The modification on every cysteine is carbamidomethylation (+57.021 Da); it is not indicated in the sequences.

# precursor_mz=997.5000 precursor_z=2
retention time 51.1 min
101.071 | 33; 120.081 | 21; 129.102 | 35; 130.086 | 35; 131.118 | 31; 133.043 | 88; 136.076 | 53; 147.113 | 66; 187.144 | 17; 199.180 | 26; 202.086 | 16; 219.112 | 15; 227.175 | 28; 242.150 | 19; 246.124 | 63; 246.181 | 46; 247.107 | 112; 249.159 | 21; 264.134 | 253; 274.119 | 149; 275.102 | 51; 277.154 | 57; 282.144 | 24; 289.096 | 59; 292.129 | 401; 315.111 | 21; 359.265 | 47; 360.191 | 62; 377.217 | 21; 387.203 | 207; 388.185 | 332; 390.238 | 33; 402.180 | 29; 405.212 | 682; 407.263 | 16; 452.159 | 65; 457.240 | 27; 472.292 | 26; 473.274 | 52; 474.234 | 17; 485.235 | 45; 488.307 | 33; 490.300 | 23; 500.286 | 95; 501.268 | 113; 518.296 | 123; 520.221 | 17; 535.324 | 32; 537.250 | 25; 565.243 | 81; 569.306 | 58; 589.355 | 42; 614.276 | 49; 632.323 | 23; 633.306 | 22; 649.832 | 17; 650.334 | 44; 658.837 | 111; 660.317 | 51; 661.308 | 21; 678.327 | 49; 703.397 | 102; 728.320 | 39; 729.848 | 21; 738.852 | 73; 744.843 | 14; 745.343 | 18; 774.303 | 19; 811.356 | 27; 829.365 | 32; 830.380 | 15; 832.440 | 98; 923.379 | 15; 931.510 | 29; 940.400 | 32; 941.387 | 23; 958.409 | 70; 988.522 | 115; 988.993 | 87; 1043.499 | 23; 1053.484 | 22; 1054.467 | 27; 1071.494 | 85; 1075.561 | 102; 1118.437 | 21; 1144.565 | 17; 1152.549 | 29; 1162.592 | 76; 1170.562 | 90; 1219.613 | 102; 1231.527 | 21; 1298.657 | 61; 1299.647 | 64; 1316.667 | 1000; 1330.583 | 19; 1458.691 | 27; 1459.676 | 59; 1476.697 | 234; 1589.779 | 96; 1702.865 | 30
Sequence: QYLLCPGSSGVENTELVK
Reliability: confident, 99%
Mods: only the fixed ones
Mass error: +1.4 ppm
Matched intensity: 77%
Taxon: Homo sapiens
Observed mass: 1992.985 Da
Residues the ladder does not order: Q1-Y2
Fragment assignments: 101.071 -> a1 | 129.102 -> y1-H2O | 130.086 -> y1-NH3 | 133.043 -> immonium C(cam) | 136.076 -> immonium Y | 147.113 -> y1 | 199.180 -> LL-CO internal | 227.175 -> LL internal | 246.181 -> y2 | 249.159 -> YL-CO internal | 264.134 -> a2 | 274.119 -> b2-H2O | 275.102 -> b2-NH3 | 277.154 -> YL internal | 292.129 -> b2 | 315.111 -> CPG internal | 359.265 -> y3 | 377.217 -> a3 | 387.203 -> b3-H2O | 388.185 -> b3-NH3 | 390.238 -> YLL internal | 405.212 -> b3 | 485.235 -> PGSSGV internal | 488.307 -> y4 | 490.300 -> a4 | 500.286 -> b4-H2O | 501.268 -> b4-NH3 | 518.296 -> b4 | 589.355 -> y5 | 649.832 -> y13-H2O^2 | 650.334 -> a5 | 658.837 -> y13^2 | 660.317 -> b5-H2O | 678.327 -> b5 | 703.397 -> y6 | 729.848 -> y14-H2O^2 | 738.852 -> y14^2 | 832.440 -> y7 | 931.510 -> y8 | 988.522 -> y9 | 1075.561 -> y10 | 1162.592 -> y11 | 1219.613 -> y12 | 1298.657 -> y13-H2O | 1299.647 -> y13-NH3 | 1316.667 -> y13 | 1458.691 -> y14-H2O | 1459.676 -> y14-NH3 | 1476.697 -> y14 | 1589.779 -> y15 | 1702.865 -> y16

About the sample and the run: The analysed material came from Homo sapiens. Experimental condition: strain: HEK293; material: cells; extract: total proteome; method: SILAC labelling; fraction: 13. Proteins were proteolysed with trypsin. Ion dissociation was performed by HCD.